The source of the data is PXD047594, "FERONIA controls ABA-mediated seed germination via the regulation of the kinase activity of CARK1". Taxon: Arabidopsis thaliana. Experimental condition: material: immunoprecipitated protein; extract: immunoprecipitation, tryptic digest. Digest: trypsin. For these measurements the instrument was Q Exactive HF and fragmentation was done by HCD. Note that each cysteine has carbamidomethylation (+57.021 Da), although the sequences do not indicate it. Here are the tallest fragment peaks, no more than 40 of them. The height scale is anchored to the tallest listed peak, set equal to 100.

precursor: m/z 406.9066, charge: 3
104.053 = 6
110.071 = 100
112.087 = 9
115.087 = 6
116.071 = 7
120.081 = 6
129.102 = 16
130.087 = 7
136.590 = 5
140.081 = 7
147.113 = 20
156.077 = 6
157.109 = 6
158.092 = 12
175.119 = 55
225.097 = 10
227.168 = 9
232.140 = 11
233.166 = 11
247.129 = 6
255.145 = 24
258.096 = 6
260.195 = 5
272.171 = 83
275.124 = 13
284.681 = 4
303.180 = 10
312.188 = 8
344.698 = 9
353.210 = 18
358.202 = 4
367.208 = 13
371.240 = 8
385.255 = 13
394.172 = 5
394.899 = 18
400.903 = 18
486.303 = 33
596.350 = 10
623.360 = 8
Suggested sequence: RKPVDHTLPR - confident
Calculated monoisotopic mass: 1217.6993 Da; Bonds covered: 5 of 9; Cleavage: one end was not made by the enzyme; Order not shown by the fragments: R1-D5
Peaks accounted for: imm(H) at 110.071; imm(R-NH3) at 112.087; y2++ at 136.590; y1-H2O at 157.109; y1-NH3 at 158.092; y1 at 175.119; y2-NH3 at 255.145; y2 at 272.171; y5-H2O++ at 303.180; y5++ at 312.188; b6-H2O++ at 358.202; b6++ at 367.208; y3 at 385.255; precursor-H2O+++ at 400.903; y4 at 486.303; b5 at 596.350; y5 at 623.360